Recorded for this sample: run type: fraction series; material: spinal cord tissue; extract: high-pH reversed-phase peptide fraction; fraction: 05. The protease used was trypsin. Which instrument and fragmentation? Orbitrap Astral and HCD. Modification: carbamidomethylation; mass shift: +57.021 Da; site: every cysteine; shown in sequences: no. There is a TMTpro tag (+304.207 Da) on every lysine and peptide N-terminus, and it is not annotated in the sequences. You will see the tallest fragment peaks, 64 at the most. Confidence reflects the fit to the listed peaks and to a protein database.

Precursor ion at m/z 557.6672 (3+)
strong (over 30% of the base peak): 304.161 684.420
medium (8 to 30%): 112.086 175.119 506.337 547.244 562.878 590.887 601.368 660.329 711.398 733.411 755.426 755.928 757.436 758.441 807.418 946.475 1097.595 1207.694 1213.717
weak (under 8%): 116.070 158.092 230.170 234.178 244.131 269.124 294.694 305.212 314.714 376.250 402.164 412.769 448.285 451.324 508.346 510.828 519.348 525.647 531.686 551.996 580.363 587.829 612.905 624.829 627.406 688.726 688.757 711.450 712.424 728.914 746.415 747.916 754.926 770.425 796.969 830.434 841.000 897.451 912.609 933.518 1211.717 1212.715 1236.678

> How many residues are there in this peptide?
Peptide length = 13 residues.

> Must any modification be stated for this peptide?
No, nothing to report.

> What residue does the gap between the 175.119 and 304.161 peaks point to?
The spacing comes out at 129.042. That corresponds to glutamate (E), residue mass 129.043.

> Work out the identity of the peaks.
mz,ion
175.119,y1
304.161,y2
547.244,y5
660.329,y6
830.434,y8
1097.595,y11
506.337,b7++
562.878,b8++
684.420,b11++
158.092,y1-NH3
402.164,y3-NH3
1236.678,y12-NH3
711.450,b4-NH3
412.769,b5-NH3++
448.285,b6-NH3++
551.996,parent-NH3+++
112.086,imm(R-NH3)
305.212,whole tag

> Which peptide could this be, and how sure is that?
LRPGLAVLGADER
P(correct): 99%

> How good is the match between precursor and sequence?
Taking 557.6673 as the calculated m/z, the error equals -0.1 ppm.

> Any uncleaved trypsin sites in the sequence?
No missed sites.